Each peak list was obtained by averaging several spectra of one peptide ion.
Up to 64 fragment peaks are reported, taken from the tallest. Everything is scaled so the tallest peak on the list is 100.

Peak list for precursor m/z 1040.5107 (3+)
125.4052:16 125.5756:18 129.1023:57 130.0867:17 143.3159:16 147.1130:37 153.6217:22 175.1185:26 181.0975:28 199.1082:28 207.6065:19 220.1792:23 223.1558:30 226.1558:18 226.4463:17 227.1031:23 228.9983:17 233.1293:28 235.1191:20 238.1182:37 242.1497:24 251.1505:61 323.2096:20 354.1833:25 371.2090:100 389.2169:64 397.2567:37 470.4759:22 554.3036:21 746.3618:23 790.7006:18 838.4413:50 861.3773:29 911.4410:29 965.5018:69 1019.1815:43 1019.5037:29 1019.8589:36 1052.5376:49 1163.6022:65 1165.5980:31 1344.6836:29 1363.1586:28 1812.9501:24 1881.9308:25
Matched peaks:
147.1130 → y1 +K
397.2567 → y3 +HI
965.5018 → y8
1052.5376 → y9 +S
1812.9501 → y17
226.1558 → b2 +KP
389.2169 → b3 +Y
746.3618 → b6 +PEM
861.3773 → b7 +D
129.1023 → y1-H2O
130.0867 → y1-NH3
371.2090 → b3-H2O
235.1191 → b4-NH3^2+
1019.1815 → p-CH4SO^3+
1019.5037 → p-CH4SO^3+ 13C
Assignment: KPYPEMDM(ox)VSIGPTITGPHSPDEQVHIK (85%)
Matched intensity: 43%
Bond coverage: 9 of 27

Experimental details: The biological source of the sample is Escherichia coli. For these spectra the fragmentation method was HCD.